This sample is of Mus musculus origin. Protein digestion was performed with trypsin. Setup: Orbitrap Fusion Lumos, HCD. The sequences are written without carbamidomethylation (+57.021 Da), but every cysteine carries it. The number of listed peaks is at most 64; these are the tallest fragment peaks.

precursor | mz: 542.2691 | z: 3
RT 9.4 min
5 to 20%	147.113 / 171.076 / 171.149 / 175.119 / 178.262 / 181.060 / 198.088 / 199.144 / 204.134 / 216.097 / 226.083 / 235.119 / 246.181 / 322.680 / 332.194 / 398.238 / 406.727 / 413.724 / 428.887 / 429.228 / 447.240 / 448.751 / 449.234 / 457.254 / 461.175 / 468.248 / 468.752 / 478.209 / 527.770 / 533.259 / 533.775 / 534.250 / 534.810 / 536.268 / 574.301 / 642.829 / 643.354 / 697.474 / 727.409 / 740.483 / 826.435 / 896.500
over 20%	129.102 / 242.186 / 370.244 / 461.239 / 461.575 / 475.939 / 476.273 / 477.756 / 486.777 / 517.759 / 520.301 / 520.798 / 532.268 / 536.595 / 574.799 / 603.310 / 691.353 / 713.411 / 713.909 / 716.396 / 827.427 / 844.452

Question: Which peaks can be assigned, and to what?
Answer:
  175.12 y(1)
  449.23 y(7)(2+)
  517.76 y(8)(2+)
  574.30 y(9)(2+)
  642.83 y(10)(2+)
  428.89 y(10)(3+)
  691.35 y(11)(2+)
  461.24 y(11)(3+)
  478.21 b(4)
  226.08 b(2)-H2O
  461.18 b(4)-NH3
  216.10 a(2)
  536.27 parent-H2O(3+)
  536.60 parent-NH3(3+)
  461.58 y(11)(3+) isotope
  574.80 y(9)(2+) isotope

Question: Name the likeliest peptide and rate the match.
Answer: QDPHLHPENPERR
Match confidence: 99%